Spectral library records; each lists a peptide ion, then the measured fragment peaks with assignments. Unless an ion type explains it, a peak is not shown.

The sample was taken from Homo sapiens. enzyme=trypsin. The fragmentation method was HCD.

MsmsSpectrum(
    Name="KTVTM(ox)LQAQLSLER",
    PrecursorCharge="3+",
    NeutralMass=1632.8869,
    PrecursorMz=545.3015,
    mz=[173.129, 175.119, 200.103, 201.124, 230.150, 242.150, 249.090, 287.133, 304.162, 329.219, 389.186, 400.219, 412.255, 417.247, 430.268, 490.235, 504.278, 513.307, 559.294, 577.302, 617.362, 690.391, 728.401, 745.421, 754.447, 799.436, 816.459, 818.448, 889.485, 927.497, 1017.543],
    rel=[112, 229, 162, 80, 23, 149, 64, 19, 125, 75, 30, 24, 31, 191, 38, 38, 999, 124, 40, 412, 886, 123, 73, 311, 25, 71, 440, 253, 112, 26, 84],
    label=["internal-TV-CO", "y1", "internal-QA", "internal-TV", "b2", "internal-LQ", "internal-TM(ox)", "y2-NH3", "y2", "b3", "internal-M(ox)LQ", "y3-NH3", "b4-H2O", "y3", "b4", "internal-TM(ox)LQ", "y4", "b5-CH4SO", "b5-H2O", "b5", "y5", "b6", "y6-NH3", "y6", "b7-CH4SO", "y7-NH3", "y7", "b7", "b8", "y8-NH3", "b9"]
)
Reliability: almost certain, 99%

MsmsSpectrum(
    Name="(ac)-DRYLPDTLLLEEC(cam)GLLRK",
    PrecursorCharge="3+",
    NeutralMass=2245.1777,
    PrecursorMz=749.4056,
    mz=[102.055, 129.102, 147.113, 171.113, 187.144, 199.180, 215.140, 227.177, 243.135, 303.213, 314.145, 373.724, 399.270, 443.210, 452.215, 499.751, 502.770, 508.759, 559.310, 565.298, 586.406, 590.298, 615.850, 746.441, 802.369, 875.486, 876.473, 885.425, 903.418, 1004.517, 1016.503, 1117.605, 1129.596, 1230.679, 1242.673],
    rel=[159, 194, 252, 87, 356, 82, 315, 141, 159, 79, 86, 118, 90, 153, 122, 162, 88, 167, 212, 96, 185, 269, 169, 253, 349, 539, 159, 125, 995, 771, 999, 790, 667, 363, 87],
    label=["imm. E", "y1-H2O", "y1", "internal-GL", "internal-TL-CO", "internal-LL-CO", "internal-TL", "internal-LL", "internal-LE", "y2", "b2", "y6++", "y3-NH3", "b7-H2O++", "b7++", "b8-H2O++", "y8++", "b8++", "y9++", "b9++", "y5", "b4", "y10++", "y6", "b6", "y7", "y15-H2O++", "b7-H2O", "b7", "y8", "b8", "y9", "b9", "y10", "b10"]
)
Reliability: highly likely, 90%

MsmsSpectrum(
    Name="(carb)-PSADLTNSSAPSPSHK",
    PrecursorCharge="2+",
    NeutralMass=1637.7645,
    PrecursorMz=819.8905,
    mz=[129.102, 141.066, 147.113, 157.098, 185.092, 200.103, 210.088, 228.098, 281.125, 284.172, 299.135, 396.152, 414.162, 450.248, 468.257, 527.248, 555.291, 628.290, 634.334, 652.342, 723.379, 810.412, 897.442, 994.468, 1011.485, 1112.535, 1340.650],
    rel=[328, 247, 180, 182, 91, 126, 620, 462, 558, 231, 225, 741, 773, 91, 670, 151, 100, 178, 158, 999, 260, 217, 311, 108, 440, 542, 243],
    label=["y1-H2O", "b1", "y1", "internal-PS-CO", "internal-PS", "a2", "b2-H2O", "b2", "b3-H2O", "y2", "b3", "b4-H2O", "b4", "y4-H2O", "y4", "b5", "y5", "b6", "y6-H2O", "y6", "y7", "y8", "y9", "y10-NH3", "y10", "y11", "y13"]
)
Reliability: almost certain, 99%

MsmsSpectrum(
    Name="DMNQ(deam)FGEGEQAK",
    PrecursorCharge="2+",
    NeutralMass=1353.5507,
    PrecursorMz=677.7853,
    mz=[102.055, 120.082, 129.103, 130.087, 147.113, 216.098, 218.149, 219.081, 244.095, 247.075, 361.119, 490.165, 532.273, 661.306, 718.336, 865.406, 1108.488],
    rel=[81, 61, 119, 60, 208, 351, 68, 437, 404, 85, 78, 77, 211, 115, 579, 999, 322],
    label=["imm. E", "imm. F", "y1-H2O", "y1-NH3", "y1", "internal-NQ(deam)-CO", "y2", "a2", "internal-NQ(deam)", "b2", "b3", "b4", "y5", "y6", "y7", "y8", "y10"]
)
Reliability: highly likely, 85%
Alternative assignments: DMN(deam)QFGEGEQAK [less likely, 15%]

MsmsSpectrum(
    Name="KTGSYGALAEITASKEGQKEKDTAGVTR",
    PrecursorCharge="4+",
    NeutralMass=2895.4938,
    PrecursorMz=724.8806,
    mz=[102.055, 136.076, 155.081, 159.077, 173.092, 175.119, 185.128, 187.071, 197.128, 201.087, 215.139, 216.134, 292.129, 432.258, 503.288, 604.341, 645.344, 647.313, 665.325, 700.865, 701.361, 709.864, 719.367, 773.914, 778.408, 817.429, 847.461, 849.448, 852.947, 894.965, 903.470, 951.495, 960.009, 960.507, 976.508, 978.490, 1024.539, 1060.057, 1060.553, 1104.600, 1116.594, 1232.647, 1289.673, 1418.711],
    rel=[253, 353, 139, 214, 143, 373, 155, 146, 141, 249, 173, 324, 129, 258, 276, 991, 244, 148, 598, 168, 197, 258, 798, 255, 535, 650, 478, 459, 581, 185, 999, 141, 352, 541, 432, 798, 266, 341, 497, 296, 156, 130, 256, 162],
    label=["imm. E", "imm. Y", "internal-TA-H2O", "internal-TG", "internal-TA", "y1", "internal-AL", "internal-EG", "internal-IT-H2O", "internal-AE", "internal-IT", "internal-SK", "internal-YGA", "y4", "y5", "y6", "y12++", "b7-H2O", "b7", "y13-H2O++", "y7-H2O", "y13++", "y7", "y14++", "b8", "y15++", "y8", "b9", "y16++", "y17-NH3++", "y17++", "y18-NH3++", "y18++", "y18++ isotope", "y9", "b10", "y19++", "y20++", "y20++ isotope", "y10", "y21++", "y11", "y12", "y13"]
)
Reliability: almost certain, 99%